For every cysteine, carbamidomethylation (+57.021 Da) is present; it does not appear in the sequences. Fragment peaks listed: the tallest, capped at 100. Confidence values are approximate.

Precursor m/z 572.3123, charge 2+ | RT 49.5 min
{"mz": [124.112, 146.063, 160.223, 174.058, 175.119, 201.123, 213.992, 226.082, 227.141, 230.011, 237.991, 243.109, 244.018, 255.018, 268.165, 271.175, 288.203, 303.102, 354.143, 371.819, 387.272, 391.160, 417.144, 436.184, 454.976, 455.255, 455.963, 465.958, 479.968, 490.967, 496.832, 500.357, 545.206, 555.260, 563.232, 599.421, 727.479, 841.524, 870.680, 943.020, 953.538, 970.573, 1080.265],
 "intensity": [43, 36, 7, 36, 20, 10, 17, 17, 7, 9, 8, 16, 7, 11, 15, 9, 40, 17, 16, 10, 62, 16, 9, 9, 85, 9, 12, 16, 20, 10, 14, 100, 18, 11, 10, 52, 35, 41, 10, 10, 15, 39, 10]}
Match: (ac)-MENQVLVIR, probability 99%
Modified residues: acetylation on the N-terminus | Molecular formula: C49H86N14O15S | Precursor mass error: -1.5 ppm | Explained intensity: 57% | Protein's organism: Homo sapiens | Order taken from the database: none
Peak annotations:
146.063: a1+
174.058: b1+
175.119: y1+
243.109: internal NQ
271.175: y2-NH3+
288.203: y2+
303.102: b2+
387.272: y3+
417.144: b3+
500.357: y4+
545.206: b4+
599.421: y5+
727.479: y6+
841.524: y7+
953.538: y8-NH3+
970.573: y8+

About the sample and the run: Sample origin: Homo sapiens. Fragmentation was carried out by HCD.